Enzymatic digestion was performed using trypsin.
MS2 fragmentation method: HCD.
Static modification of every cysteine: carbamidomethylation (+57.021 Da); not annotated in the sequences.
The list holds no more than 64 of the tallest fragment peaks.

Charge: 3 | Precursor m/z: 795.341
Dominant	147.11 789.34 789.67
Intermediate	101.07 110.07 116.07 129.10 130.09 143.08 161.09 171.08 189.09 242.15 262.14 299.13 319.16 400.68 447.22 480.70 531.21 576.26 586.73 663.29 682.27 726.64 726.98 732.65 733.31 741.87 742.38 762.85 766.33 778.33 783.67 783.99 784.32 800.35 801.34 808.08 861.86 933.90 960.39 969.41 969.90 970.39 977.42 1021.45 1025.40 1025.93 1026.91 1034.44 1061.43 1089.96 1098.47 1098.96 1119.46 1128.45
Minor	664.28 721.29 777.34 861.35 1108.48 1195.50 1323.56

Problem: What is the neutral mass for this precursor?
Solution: It is 2383.001 Da, since (m/z − 1.00728) × 3 gives that value.

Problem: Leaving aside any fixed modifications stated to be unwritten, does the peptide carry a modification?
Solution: No, none.

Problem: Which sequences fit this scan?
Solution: {"STQNSFRAESSQTCHSEQGDK": "almost certain, 99%"}

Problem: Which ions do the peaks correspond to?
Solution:
immonium Q	101.07
immonium H	110.07
y1-H2O	129.10
y1-NH3	130.09
y1	147.11
a2	161.09
b2-H2O	171.08
b2	189.09
y2	262.14
b3-H2O	299.13
y3	319.16
y7^2+	400.68
y4	447.22
y8^2+	480.70
y9^2+	531.21
y5	576.26
y10-NH3^2+	586.73
y6	663.29
y12^2+	682.27
y19^3+	732.65
y20^3+	766.33
b14-NH3^2+	784.32
p-H2O^3+	789.34
p-NH3^3+	789.67
y7	800.35
b15^2+	861.35
b15^2+ isotope	861.86
y16^2+	933.90
y8	960.39
b17^2+	969.41
y17^2+	977.42
y18-NH3^2+	1025.93
y18^2+	1034.44
y9	1061.43
y19-NH3^2+	1089.96
y19^2+	1098.47
b10	1108.48
b20^2+	1119.46